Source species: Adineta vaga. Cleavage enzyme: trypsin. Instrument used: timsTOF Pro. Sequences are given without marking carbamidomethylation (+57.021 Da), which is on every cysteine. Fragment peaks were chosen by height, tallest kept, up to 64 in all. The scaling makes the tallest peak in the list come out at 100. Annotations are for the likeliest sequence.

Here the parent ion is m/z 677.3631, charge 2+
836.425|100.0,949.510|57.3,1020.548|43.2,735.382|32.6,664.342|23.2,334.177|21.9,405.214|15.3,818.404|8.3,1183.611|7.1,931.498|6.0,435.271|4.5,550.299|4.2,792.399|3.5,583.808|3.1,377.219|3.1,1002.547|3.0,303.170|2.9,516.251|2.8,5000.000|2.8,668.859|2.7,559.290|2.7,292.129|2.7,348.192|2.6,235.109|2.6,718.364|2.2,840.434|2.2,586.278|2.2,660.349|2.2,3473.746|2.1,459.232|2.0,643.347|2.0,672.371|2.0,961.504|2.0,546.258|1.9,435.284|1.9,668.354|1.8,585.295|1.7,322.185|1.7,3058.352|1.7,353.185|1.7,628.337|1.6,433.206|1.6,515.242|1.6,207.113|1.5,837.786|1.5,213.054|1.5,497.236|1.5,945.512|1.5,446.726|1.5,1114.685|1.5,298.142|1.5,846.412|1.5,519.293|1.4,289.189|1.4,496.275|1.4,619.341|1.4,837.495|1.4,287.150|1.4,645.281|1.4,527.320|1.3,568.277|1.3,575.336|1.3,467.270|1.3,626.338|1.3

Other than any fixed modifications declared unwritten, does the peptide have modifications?
No, nothing to report.

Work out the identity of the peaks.
- 322.185: y2 +FR
- 435.271: y3 +I
- 550.299: y4 +D
- 664.342: y5 +N
- 735.382: y6 +A
- 836.425: y7 +T
- 949.510: y8 +L
- 1020.548: y9 +A
- 1183.611: y10 +Y
- 334.177: b3 +GIY
- 405.214: b4 +A
- 619.341: b6 +LT
- 931.498: y8-H2O
- 1002.547: y9-H2O
- 672.371: b7-H2O
- 377.219: a4
- 668.354: parent-H2O++
- 207.113: YA-CO internal
- 235.109: YA internal
- 348.192: IYA internal
- 668.859: parent-H2O++ isotope

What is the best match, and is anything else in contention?
GIYALTANDIFR (confidence 99%)

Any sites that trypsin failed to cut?
None present.